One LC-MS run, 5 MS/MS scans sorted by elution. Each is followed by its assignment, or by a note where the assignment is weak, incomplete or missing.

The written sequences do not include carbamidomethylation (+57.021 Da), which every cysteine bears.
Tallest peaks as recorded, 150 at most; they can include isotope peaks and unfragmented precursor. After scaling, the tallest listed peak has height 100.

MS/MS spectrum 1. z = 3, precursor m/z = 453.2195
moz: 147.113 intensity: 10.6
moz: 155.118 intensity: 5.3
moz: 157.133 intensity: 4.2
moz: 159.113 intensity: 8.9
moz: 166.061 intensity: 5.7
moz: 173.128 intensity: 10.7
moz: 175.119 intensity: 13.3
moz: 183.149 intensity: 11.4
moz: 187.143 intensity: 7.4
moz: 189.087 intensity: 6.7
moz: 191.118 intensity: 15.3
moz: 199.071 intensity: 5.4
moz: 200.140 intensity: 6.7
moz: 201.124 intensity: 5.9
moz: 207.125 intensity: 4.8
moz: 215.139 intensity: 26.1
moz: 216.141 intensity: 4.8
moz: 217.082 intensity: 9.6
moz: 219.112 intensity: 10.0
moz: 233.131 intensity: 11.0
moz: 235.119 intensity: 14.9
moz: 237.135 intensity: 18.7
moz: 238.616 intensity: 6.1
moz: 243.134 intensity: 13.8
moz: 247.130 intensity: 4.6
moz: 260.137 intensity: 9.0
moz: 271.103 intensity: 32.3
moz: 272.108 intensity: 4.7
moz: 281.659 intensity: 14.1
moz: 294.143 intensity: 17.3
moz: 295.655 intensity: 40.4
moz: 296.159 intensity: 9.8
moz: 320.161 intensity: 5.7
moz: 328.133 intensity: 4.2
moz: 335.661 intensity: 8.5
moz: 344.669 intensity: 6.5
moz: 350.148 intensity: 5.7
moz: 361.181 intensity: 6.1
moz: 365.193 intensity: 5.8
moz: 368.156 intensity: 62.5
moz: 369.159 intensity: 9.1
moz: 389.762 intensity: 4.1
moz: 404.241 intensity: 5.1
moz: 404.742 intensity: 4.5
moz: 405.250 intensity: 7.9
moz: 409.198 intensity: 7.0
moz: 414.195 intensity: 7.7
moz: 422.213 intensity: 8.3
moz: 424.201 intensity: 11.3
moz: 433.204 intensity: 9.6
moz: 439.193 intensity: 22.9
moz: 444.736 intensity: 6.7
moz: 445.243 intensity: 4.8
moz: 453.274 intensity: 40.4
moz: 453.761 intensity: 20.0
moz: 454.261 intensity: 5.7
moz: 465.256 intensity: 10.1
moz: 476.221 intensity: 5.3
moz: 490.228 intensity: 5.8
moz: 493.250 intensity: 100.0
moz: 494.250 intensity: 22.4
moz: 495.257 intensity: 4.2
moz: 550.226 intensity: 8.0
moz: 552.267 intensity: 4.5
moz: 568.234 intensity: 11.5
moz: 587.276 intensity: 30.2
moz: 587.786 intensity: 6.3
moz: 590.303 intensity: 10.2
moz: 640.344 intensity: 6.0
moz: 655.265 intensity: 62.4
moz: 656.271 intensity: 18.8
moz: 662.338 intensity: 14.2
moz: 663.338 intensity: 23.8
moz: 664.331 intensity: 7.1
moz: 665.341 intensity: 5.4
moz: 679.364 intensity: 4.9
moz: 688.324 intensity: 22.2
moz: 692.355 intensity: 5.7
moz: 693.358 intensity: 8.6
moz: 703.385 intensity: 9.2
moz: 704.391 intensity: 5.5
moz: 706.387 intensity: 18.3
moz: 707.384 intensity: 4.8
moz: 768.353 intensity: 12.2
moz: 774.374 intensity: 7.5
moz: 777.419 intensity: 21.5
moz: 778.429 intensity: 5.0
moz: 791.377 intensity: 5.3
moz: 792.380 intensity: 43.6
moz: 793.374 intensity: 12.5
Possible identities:
#1 VHQGAPLSEAPHD | firm
Identified fragments: 493.250 b5 | 368.156 y3 | 655.265 y6 | 295.655 b6++ | 271.103 y2 | 439.193 y4 | 494.250 b5 iso1 | 656.271 y6 iso1 | 237.135 b2 | 235.119 internal PH | 768.353 y7 | 568.234 y5 | 424.201 y8-H2O++ | 173.128 internal LS-CO | 590.303 b6 | 465.256 a5 | 296.159 b6++ iso1 | 433.204 y8++ | 217.082 internal SE | 703.385 b7 | 369.159 y3 iso1 | 422.213 b4 | 550.226 y5-H2O | 189.087 internal SE-CO | 238.616 b5-NH3++ | 201.124 internal LS | 365.193 b3 | 350.148 y3-H2O | 704.391 b7 iso1 | 199.071 internal SE-H2O | 476.221 b5-NH3 | 207.125 internal PH-CO | 272.108 y2 iso1 | 247.130 b5++ | 552.267 y11-H2O++ | 328.133 y6++ | 495.257 b5 iso2

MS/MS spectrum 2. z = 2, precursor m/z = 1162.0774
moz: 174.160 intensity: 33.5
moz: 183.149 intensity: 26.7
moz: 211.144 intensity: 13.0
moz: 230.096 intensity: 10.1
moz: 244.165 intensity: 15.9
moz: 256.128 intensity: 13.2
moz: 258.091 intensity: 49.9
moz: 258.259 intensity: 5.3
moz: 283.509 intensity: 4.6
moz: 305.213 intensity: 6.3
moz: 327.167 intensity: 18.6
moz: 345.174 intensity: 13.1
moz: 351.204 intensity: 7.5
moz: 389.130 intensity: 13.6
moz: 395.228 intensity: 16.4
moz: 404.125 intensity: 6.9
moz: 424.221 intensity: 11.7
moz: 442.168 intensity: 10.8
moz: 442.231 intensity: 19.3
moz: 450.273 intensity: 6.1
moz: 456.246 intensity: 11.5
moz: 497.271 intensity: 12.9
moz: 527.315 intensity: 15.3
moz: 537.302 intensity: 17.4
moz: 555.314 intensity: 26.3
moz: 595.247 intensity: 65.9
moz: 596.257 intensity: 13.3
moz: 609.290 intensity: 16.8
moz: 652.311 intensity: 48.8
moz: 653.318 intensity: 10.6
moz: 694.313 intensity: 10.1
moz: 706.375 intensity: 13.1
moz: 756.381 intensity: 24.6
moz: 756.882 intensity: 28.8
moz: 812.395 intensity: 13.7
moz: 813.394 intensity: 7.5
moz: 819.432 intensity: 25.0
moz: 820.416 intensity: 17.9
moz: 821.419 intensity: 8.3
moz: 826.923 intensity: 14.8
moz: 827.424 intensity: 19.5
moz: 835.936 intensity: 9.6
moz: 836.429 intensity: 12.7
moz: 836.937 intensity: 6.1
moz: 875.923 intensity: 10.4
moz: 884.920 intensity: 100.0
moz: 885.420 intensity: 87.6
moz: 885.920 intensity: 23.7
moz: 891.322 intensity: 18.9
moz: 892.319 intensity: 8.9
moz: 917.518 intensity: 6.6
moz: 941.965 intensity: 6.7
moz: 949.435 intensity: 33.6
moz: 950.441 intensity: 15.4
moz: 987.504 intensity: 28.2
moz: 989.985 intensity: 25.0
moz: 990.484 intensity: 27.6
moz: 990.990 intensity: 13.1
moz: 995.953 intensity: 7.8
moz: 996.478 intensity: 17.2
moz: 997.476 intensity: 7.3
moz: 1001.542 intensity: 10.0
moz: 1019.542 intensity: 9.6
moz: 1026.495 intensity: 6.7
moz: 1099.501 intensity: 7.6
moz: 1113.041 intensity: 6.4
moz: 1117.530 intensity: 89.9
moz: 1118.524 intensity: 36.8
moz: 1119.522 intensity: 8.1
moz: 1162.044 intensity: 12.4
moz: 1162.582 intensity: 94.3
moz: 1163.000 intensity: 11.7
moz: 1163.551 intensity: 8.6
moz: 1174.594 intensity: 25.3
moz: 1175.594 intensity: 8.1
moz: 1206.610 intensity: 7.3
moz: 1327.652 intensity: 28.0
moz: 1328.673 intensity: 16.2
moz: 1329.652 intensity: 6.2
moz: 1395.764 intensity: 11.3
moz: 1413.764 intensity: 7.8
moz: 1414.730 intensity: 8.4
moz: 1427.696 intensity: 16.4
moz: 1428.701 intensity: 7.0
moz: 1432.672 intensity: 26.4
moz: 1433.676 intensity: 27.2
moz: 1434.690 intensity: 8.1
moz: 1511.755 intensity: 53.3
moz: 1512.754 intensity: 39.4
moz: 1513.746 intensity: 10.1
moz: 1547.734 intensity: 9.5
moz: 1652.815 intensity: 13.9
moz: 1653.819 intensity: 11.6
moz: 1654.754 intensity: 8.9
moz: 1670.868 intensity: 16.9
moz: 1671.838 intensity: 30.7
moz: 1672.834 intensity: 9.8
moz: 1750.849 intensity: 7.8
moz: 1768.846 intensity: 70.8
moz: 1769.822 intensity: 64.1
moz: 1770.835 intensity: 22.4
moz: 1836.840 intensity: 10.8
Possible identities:
#1 VSSAPIPCPSPIPAPSAVPSS(+79.97)PK | fair
#2 VSSAPIPCPSPIPAPSAVPS(+79.97)SPK | speculative
Too few site-determining ions to place the modification firmly.
Identified fragments (first sequence): 884.920 y17++ | 1117.530 y11 | 885.420 y17++ iso1 | 1768.846 y17 | 595.247 y5 | 1511.755 y15 | 258.091 internal PC | 652.311 internal PIPCPS | 1512.754 y15 iso1 | 1118.524 y11 iso1 | 949.435 y9 | 756.882 y15++ iso1 | 1327.652 y13 | 990.484 y19++ iso1 | 183.149 internal PI-CO | 555.314 b6 | 989.985 y19++ | 756.381 y15++ | 885.920 y17++ iso2 | 442.231 b5 | 327.167 b4-H2O | 537.302 b6-H2O | 996.478 b10 | 1670.868 y17-H3PO4 | 395.228 internal PSPI | 244.165 y2 | 950.441 y9 iso1 | 527.315 a6 | 812.395 b8 | 256.128 b3-H2O | 345.174 b4 | 990.990 y19++ iso2 | 211.144 internal PI | 497.271 y5-H3PO4 | 424.221 b5-H2O | 653.318 internal PIPCPS iso1 | 875.923 y17-H2O++ | 230.096 internal PC-CO | 1513.746 y15 iso2 | 694.313 y6 | 835.936 y17-H3PO4++ | 1019.542 y11-H3PO4 | 1654.754 y16-NH3 | 1119.522 y11 iso2 | 1750.849 y17-H2O | 1413.764 y15-H3PO4 | 1099.501 y11-H2O | 813.394 b8 iso1 | 997.476 b10 iso1 | 1206.610 b12

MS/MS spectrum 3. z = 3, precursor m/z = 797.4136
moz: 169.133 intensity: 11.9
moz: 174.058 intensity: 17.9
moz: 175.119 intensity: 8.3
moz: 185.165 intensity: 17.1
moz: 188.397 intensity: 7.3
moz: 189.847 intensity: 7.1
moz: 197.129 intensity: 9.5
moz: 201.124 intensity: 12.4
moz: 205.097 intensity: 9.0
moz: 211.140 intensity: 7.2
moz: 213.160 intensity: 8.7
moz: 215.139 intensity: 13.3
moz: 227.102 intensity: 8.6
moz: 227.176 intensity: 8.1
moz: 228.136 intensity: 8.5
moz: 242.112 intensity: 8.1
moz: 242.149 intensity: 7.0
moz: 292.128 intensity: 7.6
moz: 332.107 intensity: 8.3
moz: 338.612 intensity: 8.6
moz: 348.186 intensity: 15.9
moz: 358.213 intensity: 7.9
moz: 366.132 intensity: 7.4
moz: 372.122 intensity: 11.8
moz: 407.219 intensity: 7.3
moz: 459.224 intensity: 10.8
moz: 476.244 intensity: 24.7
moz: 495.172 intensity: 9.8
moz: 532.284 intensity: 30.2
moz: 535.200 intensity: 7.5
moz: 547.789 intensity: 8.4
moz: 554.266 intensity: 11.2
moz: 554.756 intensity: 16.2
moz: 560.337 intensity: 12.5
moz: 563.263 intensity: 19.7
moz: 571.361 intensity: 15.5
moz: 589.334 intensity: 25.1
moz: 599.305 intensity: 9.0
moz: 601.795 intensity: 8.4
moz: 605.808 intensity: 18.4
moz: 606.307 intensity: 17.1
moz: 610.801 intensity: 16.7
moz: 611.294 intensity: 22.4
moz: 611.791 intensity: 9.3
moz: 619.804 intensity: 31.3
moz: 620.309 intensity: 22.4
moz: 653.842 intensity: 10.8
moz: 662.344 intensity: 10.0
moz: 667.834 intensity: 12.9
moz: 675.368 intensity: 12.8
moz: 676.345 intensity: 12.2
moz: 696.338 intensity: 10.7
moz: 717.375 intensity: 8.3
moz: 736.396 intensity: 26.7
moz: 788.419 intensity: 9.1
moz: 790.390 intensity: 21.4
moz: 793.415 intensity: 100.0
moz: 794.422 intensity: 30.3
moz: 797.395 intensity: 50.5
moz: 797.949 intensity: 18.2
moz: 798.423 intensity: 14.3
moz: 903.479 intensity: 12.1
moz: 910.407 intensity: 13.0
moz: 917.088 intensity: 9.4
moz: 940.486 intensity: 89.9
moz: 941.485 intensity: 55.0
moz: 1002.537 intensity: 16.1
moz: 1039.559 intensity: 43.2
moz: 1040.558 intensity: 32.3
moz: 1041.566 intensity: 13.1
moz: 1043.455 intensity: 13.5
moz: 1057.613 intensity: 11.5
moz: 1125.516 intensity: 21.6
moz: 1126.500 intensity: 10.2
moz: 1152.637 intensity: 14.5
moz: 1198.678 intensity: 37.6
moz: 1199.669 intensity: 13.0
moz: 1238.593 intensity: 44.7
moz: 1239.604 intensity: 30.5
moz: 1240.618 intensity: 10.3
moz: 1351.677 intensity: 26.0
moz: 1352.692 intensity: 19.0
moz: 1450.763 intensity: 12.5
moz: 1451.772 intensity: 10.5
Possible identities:
#1 GSGLDTEHITNLLVFGFLQNSK | good
Identified fragments: 793.415 y7 | 940.486 y8 | 941.485 y8 iso1 | 1238.593 b12 | 1039.559 y9 | 1040.558 y9 iso1 | 619.804 b12++ | 1239.604 b12 iso1 | 794.422 y7 iso1 | 736.396 y6 | 1351.677 b13 | 589.334 y5 | 476.244 y4 | 611.294 b12-NH3++ | 620.309 b12++ iso1 | 1125.516 b11 | 563.263 b11++ | 1352.692 b13 iso1 | 185.165 internal LV-CO | 610.801 b12-H2O++ | 554.756 b11-NH3++ | 348.186 y3 | 1152.637 y10 | 215.139 internal IT | 1041.566 y9 iso2 | 667.834 b13-NH3++ | 1450.763 b14 | 676.345 b13++ | 459.224 y4-NH3 | 1451.772 b14 iso1 | 197.129 internal IT-H2O | 611.791 b12-NH3++ iso1 | 205.097 internal FG | 213.160 internal LV | 228.136 internal NL | 717.375 b14-NH3++ | 227.176 internal LL | 242.149 internal LQ

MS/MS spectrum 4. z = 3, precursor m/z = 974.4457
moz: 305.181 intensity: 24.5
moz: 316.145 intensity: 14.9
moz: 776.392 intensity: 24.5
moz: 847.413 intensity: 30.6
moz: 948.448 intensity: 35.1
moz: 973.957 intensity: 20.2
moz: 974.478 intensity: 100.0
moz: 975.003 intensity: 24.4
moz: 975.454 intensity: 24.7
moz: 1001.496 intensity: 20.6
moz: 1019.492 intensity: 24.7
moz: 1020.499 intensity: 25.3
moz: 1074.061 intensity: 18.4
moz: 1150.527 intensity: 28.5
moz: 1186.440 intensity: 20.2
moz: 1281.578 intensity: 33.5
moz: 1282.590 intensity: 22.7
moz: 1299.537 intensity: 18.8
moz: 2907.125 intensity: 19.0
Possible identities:
#1 AMEDFFSDGGELVQIMMATANEDLSAK via the M+1 peak | good
Identified fragments: 948.448 y9 | 1281.578 y12 | 847.413 y8 | 1150.527 y11 | 1020.499 y10 iso1 | 1019.492 y10 | 776.392 y7 | 305.181 y3 | 1282.590 y12 iso1 | 1001.496 y10-H2O | 1186.440 b11 | 1299.537 b12

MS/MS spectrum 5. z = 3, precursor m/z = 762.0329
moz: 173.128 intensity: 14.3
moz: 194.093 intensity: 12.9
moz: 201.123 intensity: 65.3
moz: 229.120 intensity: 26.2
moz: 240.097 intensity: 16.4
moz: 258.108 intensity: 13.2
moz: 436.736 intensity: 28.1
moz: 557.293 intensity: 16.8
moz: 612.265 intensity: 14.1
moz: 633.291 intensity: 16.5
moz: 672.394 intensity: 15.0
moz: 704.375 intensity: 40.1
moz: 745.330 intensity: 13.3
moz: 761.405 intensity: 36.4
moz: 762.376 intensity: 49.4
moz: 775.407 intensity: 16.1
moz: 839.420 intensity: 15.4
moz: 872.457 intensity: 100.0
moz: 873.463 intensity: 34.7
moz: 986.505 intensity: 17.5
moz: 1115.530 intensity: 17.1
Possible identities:
#1 DIEQFIEFFENPAFRPDGL | good
Identified fragments: 872.457 y8 | 201.123 a2 | 704.375 y6 | 873.463 y8 iso1 | 436.736 y8++ | 229.120 b2 | 986.505 y9 | 1115.530 y10 | 557.293 y5 | 633.291 b5 | 240.097 internal EQ-H2O | 775.407 y7 | 258.108 internal EQ

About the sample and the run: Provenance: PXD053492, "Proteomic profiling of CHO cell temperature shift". The biological material was derived from Cricetulus griseus. Sample conditions: strain: CHO-K1 (monoclonal antibody producing); material: cells; medium: SFM-II; treatment: 37 °C (no shift). Proteins were cut into peptides with trypsin. The instrument in this experiment was Orbitrap Eclipse; ions were fragmented by HCD.